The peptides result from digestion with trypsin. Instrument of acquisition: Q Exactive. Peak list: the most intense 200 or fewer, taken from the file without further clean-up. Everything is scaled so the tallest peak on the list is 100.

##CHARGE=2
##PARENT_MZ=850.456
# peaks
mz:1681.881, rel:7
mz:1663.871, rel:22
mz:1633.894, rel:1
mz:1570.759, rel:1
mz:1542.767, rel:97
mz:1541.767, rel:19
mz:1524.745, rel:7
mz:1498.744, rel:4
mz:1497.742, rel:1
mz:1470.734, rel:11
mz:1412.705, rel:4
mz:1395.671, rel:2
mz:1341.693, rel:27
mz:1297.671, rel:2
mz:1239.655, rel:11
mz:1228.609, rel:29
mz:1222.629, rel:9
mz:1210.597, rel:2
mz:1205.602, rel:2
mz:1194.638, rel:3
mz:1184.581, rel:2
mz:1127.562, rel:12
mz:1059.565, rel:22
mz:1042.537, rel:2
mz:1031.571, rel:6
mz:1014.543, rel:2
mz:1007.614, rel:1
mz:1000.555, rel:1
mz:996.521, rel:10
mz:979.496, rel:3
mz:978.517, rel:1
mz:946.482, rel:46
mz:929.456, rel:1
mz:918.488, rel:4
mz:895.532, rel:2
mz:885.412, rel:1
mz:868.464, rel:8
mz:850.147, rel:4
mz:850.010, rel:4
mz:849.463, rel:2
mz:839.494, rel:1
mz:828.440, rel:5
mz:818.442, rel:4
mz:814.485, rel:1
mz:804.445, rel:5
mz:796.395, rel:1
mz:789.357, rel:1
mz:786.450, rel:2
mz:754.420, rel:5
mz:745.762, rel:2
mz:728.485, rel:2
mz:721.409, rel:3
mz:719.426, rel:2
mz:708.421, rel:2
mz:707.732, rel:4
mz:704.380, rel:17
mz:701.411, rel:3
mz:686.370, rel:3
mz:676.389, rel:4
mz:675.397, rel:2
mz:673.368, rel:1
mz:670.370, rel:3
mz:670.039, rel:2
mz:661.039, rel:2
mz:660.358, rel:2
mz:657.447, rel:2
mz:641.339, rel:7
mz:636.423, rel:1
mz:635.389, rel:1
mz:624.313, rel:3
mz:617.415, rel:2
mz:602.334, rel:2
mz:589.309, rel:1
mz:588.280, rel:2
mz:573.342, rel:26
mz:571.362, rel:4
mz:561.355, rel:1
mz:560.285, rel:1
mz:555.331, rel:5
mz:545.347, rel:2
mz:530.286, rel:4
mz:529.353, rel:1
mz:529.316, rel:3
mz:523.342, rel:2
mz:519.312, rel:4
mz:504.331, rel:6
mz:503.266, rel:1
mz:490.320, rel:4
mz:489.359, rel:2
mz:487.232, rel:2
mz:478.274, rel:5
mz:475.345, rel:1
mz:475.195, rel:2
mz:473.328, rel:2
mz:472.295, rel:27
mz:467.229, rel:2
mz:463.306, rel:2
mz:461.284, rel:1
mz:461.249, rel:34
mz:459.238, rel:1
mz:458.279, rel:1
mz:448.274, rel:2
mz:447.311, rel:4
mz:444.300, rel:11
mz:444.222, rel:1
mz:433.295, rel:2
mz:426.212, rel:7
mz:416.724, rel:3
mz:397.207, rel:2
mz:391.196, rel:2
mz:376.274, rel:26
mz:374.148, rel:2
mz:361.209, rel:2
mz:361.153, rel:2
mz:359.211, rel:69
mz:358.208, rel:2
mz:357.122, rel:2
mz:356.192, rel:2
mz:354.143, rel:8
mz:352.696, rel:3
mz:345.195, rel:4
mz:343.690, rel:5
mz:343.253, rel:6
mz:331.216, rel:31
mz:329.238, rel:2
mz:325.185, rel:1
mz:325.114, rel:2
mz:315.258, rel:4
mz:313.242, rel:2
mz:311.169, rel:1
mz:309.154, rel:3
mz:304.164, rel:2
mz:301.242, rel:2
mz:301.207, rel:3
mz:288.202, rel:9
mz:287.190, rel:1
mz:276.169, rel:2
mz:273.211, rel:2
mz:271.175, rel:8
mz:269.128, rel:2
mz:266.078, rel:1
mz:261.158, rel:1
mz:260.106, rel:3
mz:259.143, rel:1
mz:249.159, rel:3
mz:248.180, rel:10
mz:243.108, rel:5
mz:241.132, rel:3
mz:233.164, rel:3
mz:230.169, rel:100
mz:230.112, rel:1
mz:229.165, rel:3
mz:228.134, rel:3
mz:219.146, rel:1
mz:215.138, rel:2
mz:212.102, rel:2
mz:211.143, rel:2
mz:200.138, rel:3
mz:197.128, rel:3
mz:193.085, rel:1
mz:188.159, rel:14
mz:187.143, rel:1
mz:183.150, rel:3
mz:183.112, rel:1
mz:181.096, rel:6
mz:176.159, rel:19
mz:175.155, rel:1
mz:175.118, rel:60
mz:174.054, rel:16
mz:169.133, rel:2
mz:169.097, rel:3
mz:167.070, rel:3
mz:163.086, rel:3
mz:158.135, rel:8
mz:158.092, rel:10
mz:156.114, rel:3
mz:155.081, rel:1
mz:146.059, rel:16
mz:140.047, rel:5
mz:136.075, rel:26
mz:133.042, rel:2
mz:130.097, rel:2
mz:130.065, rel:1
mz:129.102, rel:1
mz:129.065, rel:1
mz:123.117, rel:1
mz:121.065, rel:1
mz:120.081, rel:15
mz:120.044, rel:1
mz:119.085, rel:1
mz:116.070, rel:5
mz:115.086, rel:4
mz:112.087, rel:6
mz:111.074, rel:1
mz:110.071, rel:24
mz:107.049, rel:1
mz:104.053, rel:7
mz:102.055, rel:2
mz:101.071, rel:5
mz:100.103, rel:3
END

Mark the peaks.
175.118 y1
288.202 y2
478.274 y3
641.339 y4
754.420 y5
868.464 y6
996.521 y7
1127.562 y8
1228.609 y9
1341.693 y10
359.211 b1
472.295 b2
573.342 b3
704.380 b4
946.482 b6
1059.565 b7
1222.629 b8
1412.705 b9
158.092 y1-NH3
271.175 y2-NH3
461.249 y3-NH3
624.313 y4-NH3
979.496 y7-NH3
1210.597 y9-H2O
555.331 b3-H2O
686.370 b4-H2O
929.456 b6-NH3
1042.537 b7-NH3
1205.602 b8-NH3
1395.671 b9-NH3
331.216 a1
444.300 a2
545.347 a3
676.389 a4
918.488 a6
1031.571 a7
1194.638 a8
187.143 internal IT-CO
197.128 internal IT-H2O
200.138 internal NL-CO
215.138 internal IT
228.134 internal NL
243.108 internal QN
260.106 internal MQ
276.169 internal W(kyn)L-CO
304.164 internal W(kyn)L
354.143 internal YW(kyn)
356.192 internal QNL
361.153 internal TMQ
374.148 internal MQN
391.196 internal NLY
467.229 internal LYW(kyn)
475.195 internal TMQN
487.232 internal MQNL
101.071 immonium Q
102.055 immonium E
104.053 immonium M
112.087 immonium R-NH3
136.075 immonium Y
230.169 tag ion

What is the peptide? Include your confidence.
1. (tmt)-EITMQNLYW(kyn)LR (prob. 90%)

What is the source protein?
Phosphotriesterase-related protein (v1g177083, A7RFA1), residues 51 to 61.